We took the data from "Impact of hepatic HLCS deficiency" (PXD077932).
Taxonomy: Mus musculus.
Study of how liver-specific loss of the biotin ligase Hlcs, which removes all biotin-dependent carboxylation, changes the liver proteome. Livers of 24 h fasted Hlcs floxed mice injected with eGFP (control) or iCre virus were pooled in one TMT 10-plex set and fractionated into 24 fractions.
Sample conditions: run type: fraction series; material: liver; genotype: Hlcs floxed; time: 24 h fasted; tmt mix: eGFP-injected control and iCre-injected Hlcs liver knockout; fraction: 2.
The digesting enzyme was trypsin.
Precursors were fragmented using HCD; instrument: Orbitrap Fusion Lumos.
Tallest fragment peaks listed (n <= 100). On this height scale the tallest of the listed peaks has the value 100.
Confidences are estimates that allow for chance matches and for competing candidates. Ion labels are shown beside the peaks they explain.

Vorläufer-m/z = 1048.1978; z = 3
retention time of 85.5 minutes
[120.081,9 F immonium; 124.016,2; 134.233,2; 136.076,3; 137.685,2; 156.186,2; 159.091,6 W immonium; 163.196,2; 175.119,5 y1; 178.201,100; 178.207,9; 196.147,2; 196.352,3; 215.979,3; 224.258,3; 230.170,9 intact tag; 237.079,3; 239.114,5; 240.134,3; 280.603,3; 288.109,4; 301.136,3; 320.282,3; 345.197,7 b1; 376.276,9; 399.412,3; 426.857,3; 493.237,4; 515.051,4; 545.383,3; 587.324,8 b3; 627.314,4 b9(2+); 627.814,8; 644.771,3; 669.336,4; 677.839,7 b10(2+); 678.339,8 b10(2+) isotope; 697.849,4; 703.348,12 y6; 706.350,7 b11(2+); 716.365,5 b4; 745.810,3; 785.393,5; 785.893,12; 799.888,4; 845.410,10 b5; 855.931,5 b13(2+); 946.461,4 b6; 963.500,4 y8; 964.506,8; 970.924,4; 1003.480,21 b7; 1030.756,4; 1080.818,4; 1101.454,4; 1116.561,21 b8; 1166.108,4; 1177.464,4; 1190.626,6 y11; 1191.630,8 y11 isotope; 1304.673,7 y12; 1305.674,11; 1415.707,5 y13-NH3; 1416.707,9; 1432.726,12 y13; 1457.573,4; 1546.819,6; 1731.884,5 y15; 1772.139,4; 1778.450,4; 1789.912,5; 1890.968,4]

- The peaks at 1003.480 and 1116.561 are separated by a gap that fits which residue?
  The difference is 113.081, which corresponds to leucine or isoleucine (L/I), residue mass 113.084.

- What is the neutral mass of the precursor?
  3141.572 Da. Working: subtract the proton mass 1.00728 from the m/z, then multiply by 3.

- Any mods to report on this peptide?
  Yes, it bears a TMT 6/10/11-plex tag on the N-terminus.

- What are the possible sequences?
  (+229.16)-DLEEETGLHTGWIQNGGLFIASNQQR
Confidence: 0.99

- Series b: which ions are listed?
  b1, b3, b4, b5, b6, b7, b8, b9, b10, b11 and b13.

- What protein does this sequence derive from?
  Sarcosine dehydrogenase, mitochondrial (Sardh, Q99LB7), residues 137 to 162.